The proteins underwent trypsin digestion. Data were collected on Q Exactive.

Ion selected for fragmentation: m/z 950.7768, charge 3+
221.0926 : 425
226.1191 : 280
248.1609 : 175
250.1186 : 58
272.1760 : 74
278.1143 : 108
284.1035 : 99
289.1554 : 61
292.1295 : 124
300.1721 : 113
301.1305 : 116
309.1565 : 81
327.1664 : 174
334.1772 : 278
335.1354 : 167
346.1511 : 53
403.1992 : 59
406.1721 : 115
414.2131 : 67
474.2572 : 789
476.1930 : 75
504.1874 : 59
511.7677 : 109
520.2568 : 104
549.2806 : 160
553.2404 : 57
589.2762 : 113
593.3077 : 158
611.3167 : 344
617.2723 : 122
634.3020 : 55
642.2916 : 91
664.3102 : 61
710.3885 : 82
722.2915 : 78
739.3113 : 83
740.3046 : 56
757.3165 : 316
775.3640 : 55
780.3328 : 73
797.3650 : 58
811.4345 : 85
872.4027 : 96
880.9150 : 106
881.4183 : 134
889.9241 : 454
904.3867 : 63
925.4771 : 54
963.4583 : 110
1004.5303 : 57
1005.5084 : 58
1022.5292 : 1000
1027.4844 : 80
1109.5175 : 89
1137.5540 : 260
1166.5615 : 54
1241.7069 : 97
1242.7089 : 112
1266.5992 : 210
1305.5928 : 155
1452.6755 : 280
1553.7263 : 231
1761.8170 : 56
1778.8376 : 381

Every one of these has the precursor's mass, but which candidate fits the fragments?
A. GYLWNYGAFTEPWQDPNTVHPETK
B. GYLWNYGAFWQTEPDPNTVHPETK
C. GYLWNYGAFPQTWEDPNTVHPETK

Chosen: C (GYLWNYGAFPQTWEDPNTVHPETK). In terms of matched b and y ions, the counts are 18 for A, 18 for B and 21 for C.

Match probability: 0.99
Identified fragments:
221.0926,b2
226.1191,PQ internal
248.1609,y2
250.1186,NY-CO internal
272.1760,LW-CO internal
278.1143,NY internal
292.1295,YGA internal
300.1721,LW internal
301.1305,WN internal
309.1565,PQT-H2O internal
327.1664,PQT internal
334.1772,b3
335.1354,NYG internal
406.1721,NYGA internal
414.2131,LWN internal
474.2572,y4
511.7677,y9 2+
520.2568,b4
549.2806,PNTVH internal
593.3077,y5-H2O
611.3167,y5
617.2723,b5-NH3
634.3020,b5
642.2916,PQTWE internal
710.3885,y6
757.3165,PQTWED internal
780.3328,b6-NH3
797.3650,b6
811.4345,y7
880.9150,y15-H2O 2+
881.4183,y15-NH3 2+
889.9241,y15 2+
925.4771,y8
963.4583,y16 2+
1005.5084,y9-NH3
1022.5292,y9
1027.4844,y18 2+
1137.5540,y10
1266.5992,y11
1452.6755,y12
1553.7263,y13
1761.8170,y15-NH3
1778.8376,y15